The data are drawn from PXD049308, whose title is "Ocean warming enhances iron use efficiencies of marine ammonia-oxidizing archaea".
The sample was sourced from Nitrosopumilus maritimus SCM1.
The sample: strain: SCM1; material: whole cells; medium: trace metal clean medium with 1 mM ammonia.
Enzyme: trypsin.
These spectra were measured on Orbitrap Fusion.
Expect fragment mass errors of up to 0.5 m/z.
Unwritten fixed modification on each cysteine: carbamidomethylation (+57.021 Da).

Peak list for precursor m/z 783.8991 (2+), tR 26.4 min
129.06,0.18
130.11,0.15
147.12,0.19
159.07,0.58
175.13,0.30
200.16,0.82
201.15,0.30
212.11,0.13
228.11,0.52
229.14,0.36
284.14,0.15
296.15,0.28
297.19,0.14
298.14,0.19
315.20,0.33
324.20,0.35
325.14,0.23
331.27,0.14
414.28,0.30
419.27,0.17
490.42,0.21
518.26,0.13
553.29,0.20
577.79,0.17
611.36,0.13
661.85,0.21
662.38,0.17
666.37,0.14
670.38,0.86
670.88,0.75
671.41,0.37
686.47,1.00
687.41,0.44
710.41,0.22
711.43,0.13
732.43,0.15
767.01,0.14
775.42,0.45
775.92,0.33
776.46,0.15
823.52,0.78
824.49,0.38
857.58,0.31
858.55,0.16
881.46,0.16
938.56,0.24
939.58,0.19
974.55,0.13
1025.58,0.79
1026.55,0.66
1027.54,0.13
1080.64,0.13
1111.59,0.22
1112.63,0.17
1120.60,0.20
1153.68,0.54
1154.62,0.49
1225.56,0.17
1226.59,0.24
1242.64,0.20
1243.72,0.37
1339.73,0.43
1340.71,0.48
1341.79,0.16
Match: NIWQSDHPVAMIR
Est. probability: 99%
Alternative assignments: none in contention
Modifications: none; Molecular formula: C69H107N21O19S; Calculated mass: 1565.7773 Da; Error: +4.1 ppm; Intensity explained: 51%; Backbone bonds with an ion: 9 of 12; From protein: Fructose-bisphosphate aldolase (Nmar_1078, A9A4J6); Organism: Nitrosopumilus maritimus; Neutral mass: 1565.784 Da; Residues whose order the peaks leave open: N1-I2, P8-V9, M11-I12
Marked peaks: y1 175.13, y3 419.27, y4 490.42, y6 686.47, y7 823.52, y8 938.56, y9 1025.58, y10 1153.68, y11 1339.73, y11++ 670.38, b2 228.11, b3 414.28, b7 881.46, b5-H2O 611.36, a2 200.16, a10 1120.60, Imm-W 159.07, y6 isotope 687.41, y7 isotope 824.49, y8 isotope 939.58, y9 isotope 1026.55, y10 isotope 1154.62